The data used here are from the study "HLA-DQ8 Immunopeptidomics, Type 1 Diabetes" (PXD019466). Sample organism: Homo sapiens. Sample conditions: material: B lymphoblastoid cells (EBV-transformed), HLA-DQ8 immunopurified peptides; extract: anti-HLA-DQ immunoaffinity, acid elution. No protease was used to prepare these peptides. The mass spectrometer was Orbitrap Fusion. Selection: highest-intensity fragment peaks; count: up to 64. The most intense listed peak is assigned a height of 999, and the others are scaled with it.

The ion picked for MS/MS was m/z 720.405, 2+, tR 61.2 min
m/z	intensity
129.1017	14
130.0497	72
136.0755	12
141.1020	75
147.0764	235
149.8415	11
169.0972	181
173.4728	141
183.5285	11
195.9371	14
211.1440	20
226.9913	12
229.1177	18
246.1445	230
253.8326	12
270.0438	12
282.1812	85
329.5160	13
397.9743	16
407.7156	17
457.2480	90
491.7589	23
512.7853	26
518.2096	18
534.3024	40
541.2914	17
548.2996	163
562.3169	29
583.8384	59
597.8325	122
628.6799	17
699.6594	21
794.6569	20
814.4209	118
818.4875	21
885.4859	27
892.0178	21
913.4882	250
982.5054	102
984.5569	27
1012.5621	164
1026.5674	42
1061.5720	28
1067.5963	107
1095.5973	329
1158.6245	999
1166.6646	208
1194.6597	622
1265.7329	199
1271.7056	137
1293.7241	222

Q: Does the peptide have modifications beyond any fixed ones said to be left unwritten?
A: No reportable modification.

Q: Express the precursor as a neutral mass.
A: 1438.795 Da, i.e. (m/z − 1.00728) × 2.

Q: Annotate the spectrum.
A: 130.0497 -> y1-NH3, 141.1020 -> a2, 147.0764 -> y1, 169.0972 -> b2, 211.1440 -> PL internal, 229.1177 -> y2-NH3, 246.1445 -> y2, 282.1812 -> b3, 491.7589 -> b9++, 548.2996 -> b10++, 597.8325 -> b11++, 818.4875 -> y7, 982.5054 -> b9, 1061.5720 -> y9, 1067.5963 -> a10, 1095.5973 -> b10, 1158.6245 -> y10, 1166.6646 -> a11, 1194.6597 -> b11, 1265.7329 -> a12, 1271.7056 -> y11, 1293.7241 -> b12

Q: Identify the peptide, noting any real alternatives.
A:
1. APLPQDRGFLVVQ (confidence 99%)

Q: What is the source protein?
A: Sortilin-related receptor (SORL1, Q92673), residues 40 to 52.

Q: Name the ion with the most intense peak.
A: m/z 1158.6245: y10, the last 10 residues (PQDRGFLVVQ), charge 1+.

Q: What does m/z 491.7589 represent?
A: Peak m/z 491.7589 -> b9++: the first 9 residues (APLPQDRGF), charge 2+.

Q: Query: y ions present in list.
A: y1, y2, y7, y9, y10 and y11.